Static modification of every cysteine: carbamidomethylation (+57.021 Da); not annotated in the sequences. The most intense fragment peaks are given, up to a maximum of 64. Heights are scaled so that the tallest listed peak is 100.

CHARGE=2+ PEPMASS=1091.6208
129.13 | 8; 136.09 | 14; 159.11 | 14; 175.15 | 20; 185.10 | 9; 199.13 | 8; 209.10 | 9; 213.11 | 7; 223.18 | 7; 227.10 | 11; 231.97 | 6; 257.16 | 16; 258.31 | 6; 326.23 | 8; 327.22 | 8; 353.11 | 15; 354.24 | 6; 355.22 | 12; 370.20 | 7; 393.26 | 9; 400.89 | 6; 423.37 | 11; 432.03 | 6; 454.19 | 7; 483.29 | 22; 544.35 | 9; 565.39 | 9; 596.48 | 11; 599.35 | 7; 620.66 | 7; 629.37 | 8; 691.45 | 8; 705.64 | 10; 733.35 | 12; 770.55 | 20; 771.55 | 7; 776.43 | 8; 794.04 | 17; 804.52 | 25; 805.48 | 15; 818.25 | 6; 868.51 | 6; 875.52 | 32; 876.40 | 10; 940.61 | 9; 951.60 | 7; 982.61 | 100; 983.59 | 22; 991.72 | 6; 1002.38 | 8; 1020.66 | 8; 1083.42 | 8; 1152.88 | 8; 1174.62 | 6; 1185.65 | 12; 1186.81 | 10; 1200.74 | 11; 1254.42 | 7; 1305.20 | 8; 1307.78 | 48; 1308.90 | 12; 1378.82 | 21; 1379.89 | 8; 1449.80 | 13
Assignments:
  175.15 y1
  544.35 y6
  770.55 y8
  982.61 y10
  1307.78 y13
  1378.82 y14
  1449.80 y15
  794.04 y16²⁺
  227.10 b2
  355.22 b3
  483.29 b4
  596.48 b5
  733.35 b6
  804.52 b7
  875.52 b8
  1200.74 b11
  868.51 y9-NH3
  209.10 b2-H2O
  199.13 a2
  776.43 a7
  771.55 y8+i
  805.48 b7+i
  876.40 b8+i
  983.59 y10+i
  1308.90 y13+i
  1379.89 y14+i
Best hit: LLQQLHAAPLDPDLLGAAVAR
How sure: near certain
Precursor mass error: +0.0 ppm; Explained intensity: 60%; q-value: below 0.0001; Protein match: Uncharacterized oxidoreductase MSMEG_1603/MSMEI_1564 (MSMEG_1603, A0QSU4); Protein positions: 109-129; Order not shown by the fragments: P9-D11, P12-D13, G16-A20

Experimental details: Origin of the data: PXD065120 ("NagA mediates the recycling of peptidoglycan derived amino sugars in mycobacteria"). Species sampled: Mycolicibacterium smegmatis. The sample: material: whole cells; medium: Middlebrook 7H9; time: mid-exponential phase (OD600 0.8); genotype: wild type. The sample was digested using trypsin. Data acquired on Orbitrap Fusion. Low-resolution MS/MS; allow 0.5 m/z on fragment masses.